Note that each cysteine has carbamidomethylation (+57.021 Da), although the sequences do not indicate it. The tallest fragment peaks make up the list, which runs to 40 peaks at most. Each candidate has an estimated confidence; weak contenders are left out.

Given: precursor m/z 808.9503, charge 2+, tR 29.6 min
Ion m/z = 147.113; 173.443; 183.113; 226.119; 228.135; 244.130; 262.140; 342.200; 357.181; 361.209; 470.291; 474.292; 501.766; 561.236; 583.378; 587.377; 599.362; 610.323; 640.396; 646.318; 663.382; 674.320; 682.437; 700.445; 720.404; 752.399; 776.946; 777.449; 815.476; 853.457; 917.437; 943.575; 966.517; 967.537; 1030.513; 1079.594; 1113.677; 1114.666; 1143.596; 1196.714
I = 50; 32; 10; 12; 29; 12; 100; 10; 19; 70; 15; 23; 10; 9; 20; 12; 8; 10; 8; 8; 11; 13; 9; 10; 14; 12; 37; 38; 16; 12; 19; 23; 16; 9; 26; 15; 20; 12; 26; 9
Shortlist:
  LNEM(ox)GIKDILIVDK, probability 0.99
Mods: oxidation on M4 | Formula: C71H125N17O23S | Monoisotopic mass: 1615.8855 Da | Mass error: +0.3 ppm | Intensity explained: 74% | Bonds covered: 13 of 13 | Protein match: ADP-L-glycero-D-manno-heptose-6-epimerase (hldD, Q8RIA5) | Protein positions: 19-32 | Order not shown by the fragments: none
What each peak is: {"262.140": "y2", "361.209": "y3", "147.113": "y1", "777.449": "parent-CH4SO^2+ iso1", "776.946": "parent-CH4SO^2+", "228.135": "b2", "1143.596": "b10", "1030.513": "b9", "474.292": "y4", "943.575": "y8", "1113.677": "y10", "917.437": "b8", "357.181": "b3", "815.476": "y7", "720.404": "y13-CH4SO^2+", "674.320": "b6", "752.399": "y13^2+", "244.130": "y2-H2O", "587.377": "y5", "610.323": "b6-CH4SO", "342.200": "DIL internal", "682.437": "y6-H2O", "561.236": "b5", "646.318": "a6"}

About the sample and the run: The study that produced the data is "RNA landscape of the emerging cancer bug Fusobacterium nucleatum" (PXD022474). The biological material was derived from Fusobacterium nucleatum subsp. nucleatum ATCC 23726. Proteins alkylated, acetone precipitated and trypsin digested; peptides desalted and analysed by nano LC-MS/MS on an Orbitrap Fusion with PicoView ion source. The sample: strain: ATCC 23726. Peptides were generated by digestion with trypsin. Data were collected with HCD fragmentation on Orbitrap Fusion.